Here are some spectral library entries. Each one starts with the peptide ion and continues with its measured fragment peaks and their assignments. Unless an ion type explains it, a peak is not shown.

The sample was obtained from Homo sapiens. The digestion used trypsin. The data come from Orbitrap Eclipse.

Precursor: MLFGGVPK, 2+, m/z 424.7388
84.080 [7%] = immonium K-NH3
86.096 [30%] = immonium L/I
104.052 [23%] = immonium M
120.080 [25%] = immonium F
129.102 [19%] = y1-H2O
130.086 [10%] = y1-NH3
147.112 [27%] = y1
217.137 [100%] = a2
226.156 [12%] = y2-H2O
244.165 [84%] = y2
245.132 [17%] = b2
361.189 [9%] = FGGV internal
457.277 [21%] = y5
604.347 [53%] = y6
717.431 [20%] = y7
How sure: 99%